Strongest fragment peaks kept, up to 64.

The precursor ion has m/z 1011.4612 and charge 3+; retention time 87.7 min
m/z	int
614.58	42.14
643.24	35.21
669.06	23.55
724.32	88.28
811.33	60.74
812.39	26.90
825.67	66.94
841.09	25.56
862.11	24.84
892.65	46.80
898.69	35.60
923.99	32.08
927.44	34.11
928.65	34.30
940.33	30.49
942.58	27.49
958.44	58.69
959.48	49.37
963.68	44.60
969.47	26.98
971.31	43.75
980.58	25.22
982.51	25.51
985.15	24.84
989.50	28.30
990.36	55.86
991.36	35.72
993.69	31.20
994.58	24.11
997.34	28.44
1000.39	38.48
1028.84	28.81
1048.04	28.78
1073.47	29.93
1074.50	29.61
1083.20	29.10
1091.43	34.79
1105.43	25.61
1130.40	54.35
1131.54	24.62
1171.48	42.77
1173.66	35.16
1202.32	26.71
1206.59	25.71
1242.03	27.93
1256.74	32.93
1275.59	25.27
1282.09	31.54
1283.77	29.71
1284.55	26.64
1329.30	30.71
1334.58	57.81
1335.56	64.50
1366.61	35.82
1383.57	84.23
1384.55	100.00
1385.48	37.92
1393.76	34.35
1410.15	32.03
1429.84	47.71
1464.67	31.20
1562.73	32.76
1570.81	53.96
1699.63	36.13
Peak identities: 724.32 -> y6 | 811.33 -> y7 | 812.39 -> y7 isotope | 825.67 -> y14^2 | 841.09 -> b12-18^2 | 927.44 -> b5 | 958.44 -> y8 | 980.58 -> b15^2 | 1028.84 -> b16-18^2 | 1073.47 -> y9 | 1130.40 -> y10 | 1131.54 -> y10 isotope | 1334.58 -> y12 | 1383.57 -> b10 | 1429.84 -> b23^2
Likeliest peptide: (+229.16)-FYEEEENGGVWEGFGDFSPTDVHR (90%)
Modified residues: a TMT 6/10/11-plex tag on the N-terminus
Calculated mass: 3031.3463 Da
Error: +5.1 ppm
Intensity explained: 29%
Backbone bonds with an ion: 9 of 23
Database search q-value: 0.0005
Protein match: Nuclear factor NF-kappa-B p105 subunit (Nfkb1, P25799)
Observed mass: 3031.362 Da
Order not shown by the fragments: F1-E5, E6-V10, W11-E12, G13-F14, P19-H23

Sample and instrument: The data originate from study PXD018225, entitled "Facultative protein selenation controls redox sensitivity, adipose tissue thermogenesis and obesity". This sample is of Mus musculus origin. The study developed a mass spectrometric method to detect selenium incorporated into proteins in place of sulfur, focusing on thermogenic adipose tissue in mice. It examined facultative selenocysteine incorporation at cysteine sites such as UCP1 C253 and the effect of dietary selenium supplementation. Proteins were digested with trypsin. Setup: LTQ Orbitrap Velos, CID. Fragment tolerance: 0.5 m/z.